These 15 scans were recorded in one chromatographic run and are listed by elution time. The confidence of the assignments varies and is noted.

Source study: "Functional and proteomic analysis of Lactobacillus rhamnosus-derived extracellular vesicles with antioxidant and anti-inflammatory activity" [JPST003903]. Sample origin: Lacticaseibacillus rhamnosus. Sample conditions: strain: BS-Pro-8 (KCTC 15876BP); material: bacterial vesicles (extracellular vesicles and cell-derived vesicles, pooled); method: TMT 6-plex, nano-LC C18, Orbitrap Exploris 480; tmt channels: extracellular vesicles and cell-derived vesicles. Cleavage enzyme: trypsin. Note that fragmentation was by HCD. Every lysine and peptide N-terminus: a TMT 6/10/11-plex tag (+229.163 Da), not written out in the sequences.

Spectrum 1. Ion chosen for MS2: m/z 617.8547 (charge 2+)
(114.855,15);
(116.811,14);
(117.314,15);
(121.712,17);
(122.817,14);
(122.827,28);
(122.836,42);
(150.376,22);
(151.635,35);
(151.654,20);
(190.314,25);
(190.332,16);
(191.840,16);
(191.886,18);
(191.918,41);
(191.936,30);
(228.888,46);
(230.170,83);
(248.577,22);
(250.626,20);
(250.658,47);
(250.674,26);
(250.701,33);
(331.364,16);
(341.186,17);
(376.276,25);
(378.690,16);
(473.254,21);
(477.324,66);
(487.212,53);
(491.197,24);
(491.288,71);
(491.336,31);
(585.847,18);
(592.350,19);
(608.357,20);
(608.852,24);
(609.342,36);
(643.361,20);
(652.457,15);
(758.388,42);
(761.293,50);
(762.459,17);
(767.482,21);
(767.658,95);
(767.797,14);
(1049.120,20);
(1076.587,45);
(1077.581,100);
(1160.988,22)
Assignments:
- 376.28: y1 +K
- 477.32: y2 +T
- 592.35: y3 +D
- 762.46: y5 +GI
- 473.25: b2 +NE
- 643.36: b4 +GI
- 758.39: b5 +D
- 608.85: prec-H2O 2+
- 609.34: prec-NH3 2+
- 230.17: intact tag
Assignment: NEGIDTK
Certainty: tentative, 60%

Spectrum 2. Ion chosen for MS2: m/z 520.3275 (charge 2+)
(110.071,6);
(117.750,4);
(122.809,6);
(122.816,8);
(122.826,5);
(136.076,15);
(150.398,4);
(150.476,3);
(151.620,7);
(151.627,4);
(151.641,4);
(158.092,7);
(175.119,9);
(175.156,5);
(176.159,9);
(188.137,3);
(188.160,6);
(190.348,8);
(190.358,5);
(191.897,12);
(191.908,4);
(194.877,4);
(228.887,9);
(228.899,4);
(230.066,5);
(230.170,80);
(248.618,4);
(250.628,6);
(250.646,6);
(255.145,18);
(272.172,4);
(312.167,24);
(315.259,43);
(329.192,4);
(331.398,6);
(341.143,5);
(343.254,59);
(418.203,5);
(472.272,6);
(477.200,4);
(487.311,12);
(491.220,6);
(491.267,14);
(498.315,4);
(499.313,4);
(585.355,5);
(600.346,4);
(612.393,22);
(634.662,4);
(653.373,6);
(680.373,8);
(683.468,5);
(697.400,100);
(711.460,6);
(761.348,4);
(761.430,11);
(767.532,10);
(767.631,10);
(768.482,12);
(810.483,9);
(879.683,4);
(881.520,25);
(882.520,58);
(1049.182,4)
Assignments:
- 175.12: y1 +R
- 272.17: y2 +P
- 329.19: y3 +G
- 600.35: y6 +ATV
- 697.40: y7 +P
- 343.25: b1 +I
- 612.39: b4 +PAT
- 711.46: b5 +V
- 768.48: b6 +G
- 158.09: y1-NH3
- 255.15: y2-NH3
- 312.17: y3-NH3
- 680.37: y7-NH3
- 315.26: a1
- 683.47: a5
- 230.17: intact tag
Assignment: IPATVGPR
Certainty: fairly confident, 90%
Theoretical neutral mass: 1038.6389 Da
Intensity explained: 52%

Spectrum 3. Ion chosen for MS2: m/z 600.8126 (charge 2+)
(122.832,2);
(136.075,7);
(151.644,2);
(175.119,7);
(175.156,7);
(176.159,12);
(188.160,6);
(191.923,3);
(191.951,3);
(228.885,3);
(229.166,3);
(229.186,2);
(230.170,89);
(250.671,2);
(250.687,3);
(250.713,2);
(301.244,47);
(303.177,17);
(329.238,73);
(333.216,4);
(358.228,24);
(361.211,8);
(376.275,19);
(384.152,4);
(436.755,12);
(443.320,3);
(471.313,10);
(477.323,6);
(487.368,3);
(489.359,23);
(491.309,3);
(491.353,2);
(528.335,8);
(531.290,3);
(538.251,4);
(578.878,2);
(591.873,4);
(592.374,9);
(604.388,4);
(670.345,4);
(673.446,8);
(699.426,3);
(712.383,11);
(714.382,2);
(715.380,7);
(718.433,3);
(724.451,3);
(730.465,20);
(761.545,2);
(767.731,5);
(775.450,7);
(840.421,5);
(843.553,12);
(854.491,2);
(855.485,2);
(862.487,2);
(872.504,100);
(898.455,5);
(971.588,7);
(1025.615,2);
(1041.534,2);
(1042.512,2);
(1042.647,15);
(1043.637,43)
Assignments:
- 175.12: y1 +R
- 303.18: y2 +Q
- 531.29: y4 +ID
- 840.42: y7 +PPD
- 361.21: b1 +M
- 670.35: b4 +PPD
- 898.46: b6 +ID
- 333.22: a1
- 230.17: intact tag
Assignment: MPPDIDQR
Certainty: doubtful, 35%

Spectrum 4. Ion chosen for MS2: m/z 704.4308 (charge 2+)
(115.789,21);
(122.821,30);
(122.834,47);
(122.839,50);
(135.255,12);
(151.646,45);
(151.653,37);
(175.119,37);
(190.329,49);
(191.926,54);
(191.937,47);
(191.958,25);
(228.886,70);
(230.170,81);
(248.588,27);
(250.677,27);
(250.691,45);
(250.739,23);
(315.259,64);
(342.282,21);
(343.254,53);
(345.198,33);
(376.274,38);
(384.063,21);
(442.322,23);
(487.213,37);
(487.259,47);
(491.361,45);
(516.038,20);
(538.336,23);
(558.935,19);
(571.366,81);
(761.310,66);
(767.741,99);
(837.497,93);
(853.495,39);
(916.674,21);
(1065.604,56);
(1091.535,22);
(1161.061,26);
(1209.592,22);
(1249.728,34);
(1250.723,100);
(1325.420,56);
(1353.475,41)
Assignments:
- 175.12: y1 +R
- 837.50: y8
- 1065.60: y10 +VE
- 343.25: b1 +I
- 442.32: b2 +V
- 571.37: b3 +E
- 853.50: b6 +PGQ
- 538.34: y5-NH3
- 315.26: a1
- 230.17: intact tag
Assignment: IVEPGQPVLAR
Certainty: leaning, 75%

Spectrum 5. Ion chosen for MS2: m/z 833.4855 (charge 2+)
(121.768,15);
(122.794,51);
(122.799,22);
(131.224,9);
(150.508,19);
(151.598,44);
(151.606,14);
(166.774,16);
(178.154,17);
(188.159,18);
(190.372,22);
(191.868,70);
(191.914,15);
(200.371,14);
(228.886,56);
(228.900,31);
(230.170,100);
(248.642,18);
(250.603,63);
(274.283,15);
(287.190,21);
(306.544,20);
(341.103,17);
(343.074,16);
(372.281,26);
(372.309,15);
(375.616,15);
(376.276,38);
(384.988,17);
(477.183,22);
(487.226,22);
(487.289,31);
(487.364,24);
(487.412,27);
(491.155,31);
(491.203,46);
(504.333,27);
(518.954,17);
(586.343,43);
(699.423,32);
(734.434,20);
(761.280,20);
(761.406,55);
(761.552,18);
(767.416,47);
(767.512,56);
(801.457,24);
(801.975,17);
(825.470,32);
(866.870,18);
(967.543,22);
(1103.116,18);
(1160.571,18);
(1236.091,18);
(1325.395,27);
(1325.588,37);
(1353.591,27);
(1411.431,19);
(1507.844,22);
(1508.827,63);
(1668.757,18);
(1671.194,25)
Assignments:
- 376.28: y1 +K
- 504.33: y2 +Q
- 967.54: y7
- 287.19: b1 +G
- 586.34: b4 +IGE
- 699.42: b5 +I
- 372.28: a2
- 230.17: intact tag
Assignment: GIGEIYASAAQK
Certainty: tentative, 60%

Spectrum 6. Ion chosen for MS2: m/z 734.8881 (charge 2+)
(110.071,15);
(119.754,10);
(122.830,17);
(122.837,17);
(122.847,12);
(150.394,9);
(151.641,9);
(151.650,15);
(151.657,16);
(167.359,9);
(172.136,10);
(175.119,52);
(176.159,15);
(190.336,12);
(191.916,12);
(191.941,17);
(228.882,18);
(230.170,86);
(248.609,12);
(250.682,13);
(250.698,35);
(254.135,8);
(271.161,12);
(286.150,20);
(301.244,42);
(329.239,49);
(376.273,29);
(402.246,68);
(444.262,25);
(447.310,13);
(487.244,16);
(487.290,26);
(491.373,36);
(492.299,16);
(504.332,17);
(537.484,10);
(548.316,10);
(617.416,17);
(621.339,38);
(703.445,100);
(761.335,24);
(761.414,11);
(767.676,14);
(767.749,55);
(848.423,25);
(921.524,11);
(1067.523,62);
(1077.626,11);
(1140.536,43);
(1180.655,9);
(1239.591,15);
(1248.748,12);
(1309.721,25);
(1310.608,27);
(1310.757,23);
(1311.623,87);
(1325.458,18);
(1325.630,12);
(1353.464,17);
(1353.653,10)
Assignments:
- 175.12: y1 +R
- 402.25: y3 +VQ
- 848.42: y7
- 1140.54: y9 +YE
- 329.24: b1 +V
- 492.30: b2 +Y
- 621.34: b3 +E
- 1067.52: b7
- 286.15: y2-NH3
- 301.24: a1
- 230.17: intact tag
Assignment: VYEIMSDVQR
Certainty: tentative, 55%

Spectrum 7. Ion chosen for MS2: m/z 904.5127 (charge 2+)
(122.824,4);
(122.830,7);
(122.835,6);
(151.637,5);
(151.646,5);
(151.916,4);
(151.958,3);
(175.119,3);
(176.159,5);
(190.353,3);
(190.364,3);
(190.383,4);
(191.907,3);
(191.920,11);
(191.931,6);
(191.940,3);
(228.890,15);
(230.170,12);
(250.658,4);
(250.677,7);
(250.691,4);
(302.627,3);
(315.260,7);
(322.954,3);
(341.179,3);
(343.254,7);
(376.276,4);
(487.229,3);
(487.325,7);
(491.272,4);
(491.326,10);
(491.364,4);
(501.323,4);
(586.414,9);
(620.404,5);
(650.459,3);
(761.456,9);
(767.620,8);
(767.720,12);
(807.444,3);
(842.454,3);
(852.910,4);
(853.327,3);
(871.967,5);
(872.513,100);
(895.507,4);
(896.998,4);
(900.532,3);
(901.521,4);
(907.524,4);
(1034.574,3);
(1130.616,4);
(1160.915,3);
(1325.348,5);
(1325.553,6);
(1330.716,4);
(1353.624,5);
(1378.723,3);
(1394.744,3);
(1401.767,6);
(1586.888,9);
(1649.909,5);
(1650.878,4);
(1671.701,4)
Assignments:
- 175.12: y1 +R
- 1394.74: y13
- 343.25: b1 +I
- 501.32: b3 +AS
- 1034.57: b8
- 1401.77: y14-CH4SO
- 1130.62: b9-H2O
- 315.26: a1
- 872.51: prec-CH4SO 2+
- 895.51: prec-H2O 2+
- 230.17: intact tag
Assignment: IASIM[Oxidation]SVSNVSIVSR
Certainty: leaning, 80%

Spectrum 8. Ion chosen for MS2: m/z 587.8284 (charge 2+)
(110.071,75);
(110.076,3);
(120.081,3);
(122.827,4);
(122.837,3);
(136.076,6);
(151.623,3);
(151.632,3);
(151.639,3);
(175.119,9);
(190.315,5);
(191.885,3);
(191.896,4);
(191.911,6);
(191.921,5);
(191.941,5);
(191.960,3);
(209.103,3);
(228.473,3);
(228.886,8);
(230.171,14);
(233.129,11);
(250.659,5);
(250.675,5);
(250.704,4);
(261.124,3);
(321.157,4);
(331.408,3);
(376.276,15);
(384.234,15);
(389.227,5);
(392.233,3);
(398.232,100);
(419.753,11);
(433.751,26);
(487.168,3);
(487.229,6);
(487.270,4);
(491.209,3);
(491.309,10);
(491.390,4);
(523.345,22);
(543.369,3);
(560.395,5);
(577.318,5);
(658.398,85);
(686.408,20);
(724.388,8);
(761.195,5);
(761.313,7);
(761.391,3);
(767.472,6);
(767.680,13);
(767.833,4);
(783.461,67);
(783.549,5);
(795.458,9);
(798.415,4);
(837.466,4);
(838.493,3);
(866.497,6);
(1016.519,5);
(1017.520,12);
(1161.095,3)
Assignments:
- 175.12: y1 +R
- 798.42: y6
- 577.32: b3 +FEA
- 724.39: b4 +F
- 837.47: b5 +L
- 321.16: y2-NH3
- 120.08: F immonium
- 136.08: Y immonium
- 230.17: intact tag
Assignment: FEAFLYR
Certainty: leaning, 75%
Likely co-fragmented peptide: VTLDHAIPYFK, 3+, precursor 588.02. Ions: y1 376.28, y2 523.35, b3 543.37, b4 658.40, y3 686.41, y4 783.46, b5 795.46, b6 866.50

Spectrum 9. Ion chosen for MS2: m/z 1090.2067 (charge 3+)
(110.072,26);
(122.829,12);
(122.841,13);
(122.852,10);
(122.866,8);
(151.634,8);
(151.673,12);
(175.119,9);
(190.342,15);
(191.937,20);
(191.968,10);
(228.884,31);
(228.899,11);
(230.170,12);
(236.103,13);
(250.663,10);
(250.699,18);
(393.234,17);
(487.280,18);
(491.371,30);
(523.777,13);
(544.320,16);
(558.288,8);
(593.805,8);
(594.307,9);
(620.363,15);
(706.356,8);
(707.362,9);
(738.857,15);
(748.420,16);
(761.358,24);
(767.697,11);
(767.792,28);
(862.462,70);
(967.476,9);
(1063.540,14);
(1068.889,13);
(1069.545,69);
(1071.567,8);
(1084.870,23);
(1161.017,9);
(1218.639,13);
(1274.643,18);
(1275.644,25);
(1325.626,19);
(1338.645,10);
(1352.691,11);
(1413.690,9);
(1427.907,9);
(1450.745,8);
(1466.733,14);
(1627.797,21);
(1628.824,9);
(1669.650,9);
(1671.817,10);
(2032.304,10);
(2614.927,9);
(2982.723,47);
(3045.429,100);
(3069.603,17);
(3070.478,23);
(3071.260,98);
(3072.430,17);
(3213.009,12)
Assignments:
- 175.12: y1 +R
- 544.32: y5
- 1338.65: y12
- 393.23: b1 +Y
- 620.36: b3 +LN
- 748.42: b5 +AG
- 862.46: b6 +N
- 1274.64: y12-CH4SO
- 110.07: H immonium
- 230.17: intact tag
- 1275.64: y12-CH4SO iso1
Assignment: YLNAGNPSSAFNIGSAHGFSNM[Oxidation]EILNAAR
Certainty: fairly confident, 90%
Theoretical neutral mass: 3267.5934 Da
Intensity explained: 19%

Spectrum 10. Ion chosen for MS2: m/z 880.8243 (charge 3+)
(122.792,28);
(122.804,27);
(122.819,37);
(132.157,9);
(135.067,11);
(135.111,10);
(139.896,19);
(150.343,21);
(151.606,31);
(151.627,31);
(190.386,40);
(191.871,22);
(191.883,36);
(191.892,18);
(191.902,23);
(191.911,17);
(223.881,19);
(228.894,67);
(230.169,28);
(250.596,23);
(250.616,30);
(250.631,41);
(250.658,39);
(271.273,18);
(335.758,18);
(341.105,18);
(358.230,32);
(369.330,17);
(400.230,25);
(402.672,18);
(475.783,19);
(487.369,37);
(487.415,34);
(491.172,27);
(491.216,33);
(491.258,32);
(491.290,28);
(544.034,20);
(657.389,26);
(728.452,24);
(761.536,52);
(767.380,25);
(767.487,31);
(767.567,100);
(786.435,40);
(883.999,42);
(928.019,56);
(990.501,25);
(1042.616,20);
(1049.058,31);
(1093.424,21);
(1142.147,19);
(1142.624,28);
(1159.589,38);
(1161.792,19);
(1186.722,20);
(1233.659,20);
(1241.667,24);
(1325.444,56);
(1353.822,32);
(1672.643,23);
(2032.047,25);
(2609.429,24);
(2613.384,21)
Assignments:
- 400.23: y4
- 990.50: y9
- 928.02: y15 2+
- 358.23: b1 +Q
- 657.39: b3 +WL
- 786.44: b4 +E
- 1353.82: b7 +PIK
- 1233.66: b18 2+
- 230.17: intact tag
Assignment: QWLEPIKEPADQYLAPAGR
Certainty: leaning, 80%

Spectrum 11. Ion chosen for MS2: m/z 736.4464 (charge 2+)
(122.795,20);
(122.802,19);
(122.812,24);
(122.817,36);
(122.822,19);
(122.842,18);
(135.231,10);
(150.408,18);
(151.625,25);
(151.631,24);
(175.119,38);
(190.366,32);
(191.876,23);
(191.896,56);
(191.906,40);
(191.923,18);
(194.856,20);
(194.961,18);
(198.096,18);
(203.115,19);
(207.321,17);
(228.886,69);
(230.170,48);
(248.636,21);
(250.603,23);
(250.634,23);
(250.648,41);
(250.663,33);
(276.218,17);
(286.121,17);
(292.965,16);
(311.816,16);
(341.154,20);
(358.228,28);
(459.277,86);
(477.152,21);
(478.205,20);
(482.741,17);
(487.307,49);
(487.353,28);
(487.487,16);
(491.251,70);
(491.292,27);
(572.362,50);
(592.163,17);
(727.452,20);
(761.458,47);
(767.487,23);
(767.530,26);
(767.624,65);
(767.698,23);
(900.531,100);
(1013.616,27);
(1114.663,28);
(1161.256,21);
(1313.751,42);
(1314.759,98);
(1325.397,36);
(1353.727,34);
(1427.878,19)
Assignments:
- 175.12: y1 +R
- 900.53: y8
- 1013.62: y9 +I
- 1114.66: y10 +T
- 358.23: b1 +Q
- 459.28: b2 +T
- 572.36: b3 +I
- 230.17: intact tag
Assignment: QTIPSPALLFR
Certainty: tentative, 60%

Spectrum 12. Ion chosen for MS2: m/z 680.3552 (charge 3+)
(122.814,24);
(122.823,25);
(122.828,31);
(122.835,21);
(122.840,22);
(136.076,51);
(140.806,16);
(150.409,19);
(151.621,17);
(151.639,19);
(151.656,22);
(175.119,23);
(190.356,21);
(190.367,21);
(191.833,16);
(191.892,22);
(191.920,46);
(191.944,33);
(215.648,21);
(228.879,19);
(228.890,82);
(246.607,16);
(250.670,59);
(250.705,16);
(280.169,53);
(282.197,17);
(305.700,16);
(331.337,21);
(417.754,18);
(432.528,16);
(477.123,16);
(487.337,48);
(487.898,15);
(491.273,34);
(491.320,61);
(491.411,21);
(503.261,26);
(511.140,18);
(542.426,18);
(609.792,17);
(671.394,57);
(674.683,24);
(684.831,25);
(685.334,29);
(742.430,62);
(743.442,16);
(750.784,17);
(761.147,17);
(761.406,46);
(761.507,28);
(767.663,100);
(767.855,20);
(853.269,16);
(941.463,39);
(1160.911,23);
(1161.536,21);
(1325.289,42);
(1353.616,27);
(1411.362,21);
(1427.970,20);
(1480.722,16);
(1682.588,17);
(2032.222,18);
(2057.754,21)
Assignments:
- 175.12: y1 +R
- 215.65: y3 2+ +VR
- 280.17: y4 2+ +E
- 503.26: y8 2+
- 684.83: y11 2+ +AYE
- 671.39: b4
- 742.43: b5 +A
- 1480.72: b11
- 674.68: prec-NH3 3+
- 136.08: Y immonium
- 685.33: y11 2+ iso1
Assignment: NLVDAYEMLSDEVRR
Certainty: leaning, 70%

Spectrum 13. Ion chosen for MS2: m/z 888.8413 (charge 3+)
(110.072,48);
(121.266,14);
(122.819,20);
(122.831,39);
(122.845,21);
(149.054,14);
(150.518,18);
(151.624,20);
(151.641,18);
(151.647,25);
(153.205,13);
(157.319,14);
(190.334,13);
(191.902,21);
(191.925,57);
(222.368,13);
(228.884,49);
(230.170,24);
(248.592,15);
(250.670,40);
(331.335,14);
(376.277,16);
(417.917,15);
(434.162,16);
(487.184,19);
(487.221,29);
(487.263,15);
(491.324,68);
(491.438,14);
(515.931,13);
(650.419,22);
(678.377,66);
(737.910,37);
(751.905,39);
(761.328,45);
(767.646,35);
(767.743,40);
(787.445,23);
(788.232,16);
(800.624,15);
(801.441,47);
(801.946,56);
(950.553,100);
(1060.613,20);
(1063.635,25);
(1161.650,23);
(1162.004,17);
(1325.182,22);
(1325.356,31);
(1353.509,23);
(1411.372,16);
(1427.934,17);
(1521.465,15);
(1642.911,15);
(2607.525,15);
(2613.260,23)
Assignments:
- 376.28: y1 +K
- 950.55: y6
- 1063.64: y7 +L
- 1060.61: b8
- 1161.65: b9 +T
- 678.38: b11 2+ +HG
- 751.91: b12 2+ +F
- 801.44: b13 2+ +V
- 110.07: H immonium
- 230.17: intact tag
- 801.95: b13 2+ iso1
Assignment: LTILSTSDTHGFVLPTNYVK
Certainty: fairly confident, 90%
Theoretical neutral mass: 2663.4940 Da
Intensity explained: 31%

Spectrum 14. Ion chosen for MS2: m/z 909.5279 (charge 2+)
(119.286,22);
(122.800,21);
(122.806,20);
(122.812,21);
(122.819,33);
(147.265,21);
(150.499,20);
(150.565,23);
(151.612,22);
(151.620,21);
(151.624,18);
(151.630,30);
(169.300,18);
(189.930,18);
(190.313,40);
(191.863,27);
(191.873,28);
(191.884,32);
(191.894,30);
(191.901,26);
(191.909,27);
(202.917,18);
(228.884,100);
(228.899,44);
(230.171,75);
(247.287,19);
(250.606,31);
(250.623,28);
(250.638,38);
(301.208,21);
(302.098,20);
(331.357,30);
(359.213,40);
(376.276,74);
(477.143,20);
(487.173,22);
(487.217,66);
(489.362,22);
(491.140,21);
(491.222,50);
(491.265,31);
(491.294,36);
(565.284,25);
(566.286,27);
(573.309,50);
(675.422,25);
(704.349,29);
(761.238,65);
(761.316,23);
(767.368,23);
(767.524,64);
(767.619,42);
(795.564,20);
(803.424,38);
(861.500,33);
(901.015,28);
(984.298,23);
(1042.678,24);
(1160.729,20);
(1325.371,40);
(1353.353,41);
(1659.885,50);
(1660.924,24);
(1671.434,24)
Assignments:
- 376.28: y1 +K
- 489.36: y2 +L
- 675.42: y4 +GE
- 359.21: b1 +E
- 573.31: b3 +VD
- 704.35: b4 +M
- 803.42: b5 +V
- 901.02: prec-NH3 2+
- 230.17: intact tag
Assignment: EVDMVLNIGELK
Certainty: fairly confident, 90%
Theoretical neutral mass: 1817.0374 Da
Intensity explained: 19%

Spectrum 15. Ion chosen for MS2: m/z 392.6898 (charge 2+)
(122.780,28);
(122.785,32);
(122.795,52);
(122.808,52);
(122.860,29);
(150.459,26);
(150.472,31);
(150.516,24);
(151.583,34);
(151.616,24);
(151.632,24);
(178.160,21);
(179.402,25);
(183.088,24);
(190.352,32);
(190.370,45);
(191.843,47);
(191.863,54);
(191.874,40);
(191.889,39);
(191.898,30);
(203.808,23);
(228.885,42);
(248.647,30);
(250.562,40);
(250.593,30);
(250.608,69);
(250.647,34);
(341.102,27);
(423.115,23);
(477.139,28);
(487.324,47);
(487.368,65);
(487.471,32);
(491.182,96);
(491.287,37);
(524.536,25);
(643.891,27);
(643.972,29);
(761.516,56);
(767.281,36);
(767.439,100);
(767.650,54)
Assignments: none made
Assignment: unassigned